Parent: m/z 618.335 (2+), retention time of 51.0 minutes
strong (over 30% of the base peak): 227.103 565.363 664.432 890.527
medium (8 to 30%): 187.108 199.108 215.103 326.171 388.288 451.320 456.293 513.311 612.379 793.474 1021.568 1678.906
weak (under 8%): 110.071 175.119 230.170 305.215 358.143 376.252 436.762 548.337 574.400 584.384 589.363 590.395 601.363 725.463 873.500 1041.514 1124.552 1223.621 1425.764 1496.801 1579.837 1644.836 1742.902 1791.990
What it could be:
- DVMPEVNK(+304.21), probability 99%
Mods: a TMTpro tag on K8
Theoretical neutral mass: 1234.6552 Da
Neutral mass: 1234.655 Da
Fragment annotation: 187.11 -> a2, 199.11 -> int PE-CO, 215.10 -> b2, 227.10 -> int PE, 305.22 -> cleaved tag, 326.17 -> int PEV, 358.14 -> int MPE, 436.76 -> y5-H2O^2, 451.32 -> y1, 548.34 -> y2-NH3, 565.36 -> y2, 664.43 -> y3, 793.47 -> y4, 873.50 -> y5-NH3, 890.53 -> y5, 1021.57 -> y6

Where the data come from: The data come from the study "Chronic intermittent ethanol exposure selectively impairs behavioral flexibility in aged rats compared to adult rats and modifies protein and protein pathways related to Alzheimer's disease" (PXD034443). In terms of species, the sample is from Rattus norvegicus. The sample: material: hippocampus; time: young adult (8 weeks old at start); tmt mix: ethanol gavage and water gavage rats; fraction: 11. The enzyme used for digestion was trypsin. The peptides were measured on Q Exactive HF.